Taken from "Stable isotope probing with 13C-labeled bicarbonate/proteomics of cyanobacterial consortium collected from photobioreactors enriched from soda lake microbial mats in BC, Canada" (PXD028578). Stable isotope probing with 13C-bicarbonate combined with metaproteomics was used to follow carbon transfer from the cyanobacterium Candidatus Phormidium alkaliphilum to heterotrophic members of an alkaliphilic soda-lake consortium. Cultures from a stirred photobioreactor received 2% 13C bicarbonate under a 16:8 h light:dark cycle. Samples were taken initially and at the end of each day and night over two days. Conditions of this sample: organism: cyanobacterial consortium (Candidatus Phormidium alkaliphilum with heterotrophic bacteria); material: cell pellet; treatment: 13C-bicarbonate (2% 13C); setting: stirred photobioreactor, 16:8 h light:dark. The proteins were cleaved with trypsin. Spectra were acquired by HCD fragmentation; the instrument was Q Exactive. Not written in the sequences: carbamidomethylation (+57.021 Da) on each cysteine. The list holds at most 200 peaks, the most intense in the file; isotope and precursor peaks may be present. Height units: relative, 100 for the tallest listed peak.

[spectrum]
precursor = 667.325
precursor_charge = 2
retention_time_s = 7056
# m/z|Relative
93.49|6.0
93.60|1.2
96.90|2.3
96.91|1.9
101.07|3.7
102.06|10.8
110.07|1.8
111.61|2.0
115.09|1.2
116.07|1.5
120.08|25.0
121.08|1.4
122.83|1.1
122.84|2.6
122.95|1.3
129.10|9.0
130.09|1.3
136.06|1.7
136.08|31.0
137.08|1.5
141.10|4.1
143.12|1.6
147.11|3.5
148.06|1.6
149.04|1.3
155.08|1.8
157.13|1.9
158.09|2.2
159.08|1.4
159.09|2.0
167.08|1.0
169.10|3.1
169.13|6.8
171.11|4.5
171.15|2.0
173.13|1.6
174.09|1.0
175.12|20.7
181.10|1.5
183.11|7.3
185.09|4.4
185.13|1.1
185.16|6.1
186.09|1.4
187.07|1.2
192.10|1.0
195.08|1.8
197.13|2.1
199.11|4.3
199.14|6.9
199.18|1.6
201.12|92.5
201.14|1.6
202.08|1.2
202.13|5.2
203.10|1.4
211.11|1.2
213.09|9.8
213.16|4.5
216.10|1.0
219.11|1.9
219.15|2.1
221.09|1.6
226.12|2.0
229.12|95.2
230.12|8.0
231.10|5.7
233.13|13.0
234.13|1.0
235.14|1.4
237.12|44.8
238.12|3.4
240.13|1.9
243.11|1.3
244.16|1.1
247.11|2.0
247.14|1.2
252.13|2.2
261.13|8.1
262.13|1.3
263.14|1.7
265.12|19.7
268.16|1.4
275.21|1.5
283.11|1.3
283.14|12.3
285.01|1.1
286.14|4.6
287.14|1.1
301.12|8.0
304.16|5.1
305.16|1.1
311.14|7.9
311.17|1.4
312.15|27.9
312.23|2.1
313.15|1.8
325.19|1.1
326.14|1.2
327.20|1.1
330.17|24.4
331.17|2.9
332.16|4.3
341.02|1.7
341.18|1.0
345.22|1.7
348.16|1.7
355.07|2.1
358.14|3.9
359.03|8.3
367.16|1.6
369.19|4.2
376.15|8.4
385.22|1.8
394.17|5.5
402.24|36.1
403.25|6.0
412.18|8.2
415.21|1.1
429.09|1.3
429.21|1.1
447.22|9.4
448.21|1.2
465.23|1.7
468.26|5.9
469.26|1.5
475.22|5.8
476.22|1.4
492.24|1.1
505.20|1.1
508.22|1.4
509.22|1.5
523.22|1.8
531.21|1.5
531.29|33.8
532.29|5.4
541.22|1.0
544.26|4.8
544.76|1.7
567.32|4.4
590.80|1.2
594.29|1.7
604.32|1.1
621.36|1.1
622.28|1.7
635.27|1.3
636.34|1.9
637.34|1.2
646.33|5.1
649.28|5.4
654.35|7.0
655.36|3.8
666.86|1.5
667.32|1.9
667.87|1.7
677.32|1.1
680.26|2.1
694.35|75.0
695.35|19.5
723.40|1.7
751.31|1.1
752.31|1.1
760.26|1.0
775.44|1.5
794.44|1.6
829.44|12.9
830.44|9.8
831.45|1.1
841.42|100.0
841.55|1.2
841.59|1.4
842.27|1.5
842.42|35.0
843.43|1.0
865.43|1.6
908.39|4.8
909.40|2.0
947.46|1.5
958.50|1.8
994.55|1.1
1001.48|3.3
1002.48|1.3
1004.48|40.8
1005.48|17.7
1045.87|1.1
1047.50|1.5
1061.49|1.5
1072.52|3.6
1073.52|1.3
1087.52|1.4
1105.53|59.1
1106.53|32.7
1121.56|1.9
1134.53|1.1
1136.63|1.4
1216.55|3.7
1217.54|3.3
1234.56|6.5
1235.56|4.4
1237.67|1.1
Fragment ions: 175.12 y1 +R; 345.22 y3 +GI; 402.24 y4 +G; 531.29 y5 +E; 694.35 y6 +Y; 841.42 y7 +F; 1004.48 y8 +Y; 1105.53 y9 +T; 1234.56 y10 +E; 229.12 b2 +VE; 330.17 b3 +T; 158.09 y1-NH3; 385.22 y4-NH3; 677.32 y6-NH3; 1087.52 y9-H2O; 544.26 y9-H2O++; 1216.55 y10-H2O; 1217.54 y10-NH3; 211.11 b2-H2O; 312.15 b3-H2O; 475.22 b4-H2O; 622.28 b5-H2O; 201.12 a2; 667.32 precursor++; 143.12 GI-CO internal; 159.08 EG-CO internal; 171.11 GI internal; 187.07 EG internal; 203.10 ET-CO internal; 213.09 ET-H2O internal; 231.10 ET internal; 237.12 TY-CO internal; 247.11 TY-H2O internal; 265.12 TY internal; 283.14 YF-CO internal; 311.14 YF internal; 412.18 TYF internal; 541.22 ETYF internal; 102.06 immonium E; 120.08 immonium F; 136.08 immonium Y; 121.08 immonium F M+1; 137.08 immonium Y M+1; 202.13 a2 M+1; 230.12 b2 M+1; 238.12 TY-CO internal M+1; 313.15 b3-H2O M+1; 331.17 b3 M+1; 403.25 y4 M+1; 476.22 b4-H2O M+1; 544.76 y9-H2O++ M+1; 695.35 y6 M+1; 1005.48 y8 M+1; 1106.53 y9 M+1; 1235.56 y10 M+1
Interpretation: VETYFYEGGIR, firm
Calculated monoisotopic mass: 1332.6350 Da
Intensity explained: 69%
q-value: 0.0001
Residues the ladder does not order: G9-I10